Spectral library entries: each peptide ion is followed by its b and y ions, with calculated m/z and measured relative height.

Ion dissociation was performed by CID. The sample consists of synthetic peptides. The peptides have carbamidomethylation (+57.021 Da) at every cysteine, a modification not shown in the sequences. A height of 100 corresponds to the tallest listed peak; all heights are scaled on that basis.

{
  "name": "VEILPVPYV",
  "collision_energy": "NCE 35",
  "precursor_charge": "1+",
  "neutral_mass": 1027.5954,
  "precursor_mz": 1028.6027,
  "Mz": [651.408,574.324,378.202,911.524,455.286,687.408,552.339,342.202,800.492,477.271,748.460],
  "h": [100,94,52,27,14,13,9,8,4,2,2],
  "annotation": ["b6","y5","y3","b8","b4","y6","b5","b3","y7","y4","b7"]
}

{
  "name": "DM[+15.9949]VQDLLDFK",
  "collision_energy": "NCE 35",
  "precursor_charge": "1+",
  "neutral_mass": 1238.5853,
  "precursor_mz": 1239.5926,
  "Mz": [1124.566,831.392,635.376,946.419,718.308,750.403,1093.487,522.292,977.530,605.224,878.462,490.197,409.208,362.138],
  "h": [100,78,76,69,64,38,34,27,23,21,14,13,9,3],
  "annotation": ["y9","b7","y5","b8","b6","y6","b9","y4","y8","b5","y7","b4","y3","b3"]
}

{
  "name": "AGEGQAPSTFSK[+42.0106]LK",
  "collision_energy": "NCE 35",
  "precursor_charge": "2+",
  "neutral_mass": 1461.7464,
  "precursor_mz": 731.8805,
  "Mz": [949.535,1020.572,514.226,517.334,443.188,603.330,664.403,765.451,1316.648,315.130,475.271,667.851,852.483,946.427,1148.631,1203.564,1205.652,258.108,430.302,510.790,696.362,799.358],
  "h": [100,33,15,5,4,4,4,3,3,2,2,2,2,2,2,2,2,1,1,1,1,1],
  "annotation": ["y8","y9","b6","y4","b5","y11++","y5","y6","b13","b4","y8++","y12++","y7","b10","y10","b12","y11","b3","y3","y9++","y13++","b9"]
}

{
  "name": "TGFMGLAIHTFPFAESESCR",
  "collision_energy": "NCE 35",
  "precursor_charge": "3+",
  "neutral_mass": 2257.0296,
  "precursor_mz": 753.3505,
  "Mz": [911.433,541.732,1082.457,976.953,1176.587,638.256,826.380,767.299,838.336,810.898,734.320,551.224,1050.488,422.182,791.412,854.414,882.922,918.935,985.404,588.797,306.145,710.858,790.862,962.451,607.291,637.324,1029.519,678.328,515.263,615.266,335.150,437.185,665.790,928.471,1042.466,1078.998,493.206,494.207,1229.526,1330.573,1420.708,464.739,746.376],
  "h": [100,98,72,71,59,51,43,39,37,35,31,22,22,20,20,20,18,18,16,15,14,14,12,12,10,9,9,8,6,6,5,5,5,5,4,3,2,2,2,2,2,1,1],
  "annotation": ["y16++","y9++","y9","y17++","b11","y5","y14++","y6","y7","b15++","y12++","y4","y18++","y3","b8","b16++","y15++","b17++","y8","b11++","b3","b13++","y13++","b18++","b6","b12++","b10","b7","b10++","y10++","y2","b4","y11++","b9","b19++","y19++","y8++","b5","y10","y11","b13","b9++","b14++"]
}

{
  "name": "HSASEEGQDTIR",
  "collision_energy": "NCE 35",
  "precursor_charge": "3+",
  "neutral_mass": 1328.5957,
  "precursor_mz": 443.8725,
  "Mz": [504.278,641.253,349.641,413.670,345.182,512.210,321.130,389.251,471.183,316.672,689.358,409.704,632.336,521.707,288.203,698.274,383.167,175.119,578.249,296.135,252.642,256.609,818.400,474.225,517.741,596.776],
  "h": [100,56,49,46,41,39,31,28,22,20,19,18,17,16,13,13,12,10,9,4,2,2,2,1,1,1],
  "annotation": ["y4","b6","b7++","b8++","y6++","b5","b6++","y3","b9++","y5++","y6","y7++","y5","b10++","y2","b7","b4","y1","b11++","b3","y4++","b5++","y7","y8++","y9++","y11++"]
}

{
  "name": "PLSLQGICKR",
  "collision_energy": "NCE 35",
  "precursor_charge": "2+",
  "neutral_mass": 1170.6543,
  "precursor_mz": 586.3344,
  "Mz": [481.266,633.350,576.329,761.409,961.525,463.245,537.808,874.493,539.319,298.176,211.144,997.550,411.260,175.119,381.208,709.424,869.455,437.750,303.214,499.279,1074.609,596.340],
  "h": [100,91,63,59,56,31,30,28,21,19,14,13,9,8,7,7,7,6,5,5,4,3],
  "annotation": ["y8++","y5","y4","y6","y8","y3","y9++","y7","b5","b3","b2","b9","b4","y1","y6++","b7","b8","y7++","y2","b9++","y9","b6"]
}

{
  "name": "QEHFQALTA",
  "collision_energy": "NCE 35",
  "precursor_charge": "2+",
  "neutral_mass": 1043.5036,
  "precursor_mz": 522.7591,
  "Mz": [478.235,854.416,191.103,427.711,670.294,741.331,304.187,375.224],
  "h": [100,37,20,5,4,4,2,2],
  "annotation": ["b8++","b7","y2","b7++","b5","b6","y3","y4"]
}

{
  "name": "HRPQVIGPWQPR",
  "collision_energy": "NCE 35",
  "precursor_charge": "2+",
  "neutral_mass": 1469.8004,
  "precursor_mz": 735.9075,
  "Mz": [1177.648,294.167,1199.643,667.378,600.325,683.362,788.453,853.468,1071.585,618.347,952.536,272.172,536.296,586.310,400.230,476.772,519.279,589.327,740.384,1296.696,443.256,648.852,731.431,1080.595],
  "h": [100,22,18,10,8,5,5,5,5,4,4,3,3,3,2,2,2,2,2,2,1,1,1,1],
  "annotation": ["y10","b2","b10","y11++","b10++","y5","b7","y7","b9","b5","y8","y2","b9++","y4","y3","y8++","b4","y10++","y6","b11","b8++","b11++","b6","y9"]
}

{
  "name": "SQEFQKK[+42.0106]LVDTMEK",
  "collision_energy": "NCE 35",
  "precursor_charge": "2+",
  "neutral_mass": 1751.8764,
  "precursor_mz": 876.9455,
  "Mz": [1245.647,565.814,508.244,1005.529,835.423,623.271,704.879,1130.620,769.400,1133.623,722.339,631.345,918.468,1477.736,1031.552,620.267,1408.750,1261.682,833.429,345.140,748.362,673.851,803.893,739.371,1606.778,492.209,1537.793,407.196,567.315,1346.695,276.155,418.215,503.268],
  "h": [100,85,83,80,73,65,55,53,40,36,34,28,28,25,21,20,18,17,15,14,13,10,10,9,9,7,7,6,6,6,4,4,4],
  "annotation": ["b10","b9++","y4","y8","y7","y5","y11++","b9","y12++","y9","y6","y10++","b7","b12","b8","b5","y11","y10","y13++","b3","b6","b11++","b13++","b12++","b13","b4","y12","y3","y9++","b11","y2","y7++","y8++"]
}

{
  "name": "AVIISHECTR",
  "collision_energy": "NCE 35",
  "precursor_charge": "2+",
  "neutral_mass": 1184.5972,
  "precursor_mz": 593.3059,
  "Mz": [789.331,508.253,902.415,451.711,702.299,284.197,565.240,395.169,1015.499,436.197,351.653,557.787,910.445,750.414,397.281,484.313,171.113,621.372,276.167,1011.493],
  "h": [100,89,40,38,38,24,23,20,13,12,10,9,8,7,5,4,3,3,2,2],
  "annotation": ["y6","y8++","y7","y7++","y5","b3","y4","y6++","y8","y3","y5++","y9++","b8","b7","b4","b5","b2","b6","y2","b9"]
}

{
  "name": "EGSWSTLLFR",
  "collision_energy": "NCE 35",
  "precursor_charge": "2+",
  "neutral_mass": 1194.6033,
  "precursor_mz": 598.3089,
  "Mz": [736.435,322.187,435.271,649.403,548.355,922.515,274.103,874.430,460.183,461.761,175.119,761.346,1009.547,1021.499,505.277,547.215,648.262,1066.568,533.788,187.071],
  "h": [100,85,72,44,38,14,9,9,8,7,6,5,5,5,4,4,3,3,2,1],
  "annotation": ["y6","y2","y3","y5","y4","y7","b3","b8","b4","y7++","y1","b7","y8","b9","y8++","b5","b6","y9","y9++","b2"]
}

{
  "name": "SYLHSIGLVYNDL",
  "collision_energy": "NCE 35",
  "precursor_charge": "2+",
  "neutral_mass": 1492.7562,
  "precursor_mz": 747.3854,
  "Mz": [970.536,871.467,681.838,524.235,623.304,1133.599,701.362,624.325,793.409,361.172,1247.642,758.383,567.303,588.278,501.246,622.338,703.869,993.525,1130.584,247.129,736.388,906.493,1243.668],
  "h": [100,52,48,42,30,21,13,12,10,7,6,5,4,4,3,3,3,3,3,2,2,2,2],
  "annotation": ["b9","b8","b12++","y4","y5","b10","b6","b11++","y7","y3","b11","b7","b10++","b5","b4","y11++","y12++","y9","y10","y2","y6","y8","y11"]
}

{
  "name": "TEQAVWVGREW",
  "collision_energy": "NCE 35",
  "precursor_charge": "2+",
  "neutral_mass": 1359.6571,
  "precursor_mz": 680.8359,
  "Mz": [832.410,547.262,529.262,646.331,814.409,1027.532,1156.575,578.791,715.341,430.193,565.791,931.478,490.241,871.431,1002.516,359.156,501.761,334.140,205.097,231.098,514.270,1130.574,466.243],
  "h": [100,69,48,34,34,31,26,25,19,16,15,15,13,9,9,6,6,5,4,4,3,3,1],
  "annotation": ["y6","y4","b5","y5","b7","b9","b10","b10++","b6","b4","y9++","y7","y3","b8","y8","b3","y8++","y2","y1","b2","b9++","y9","y7++"]
}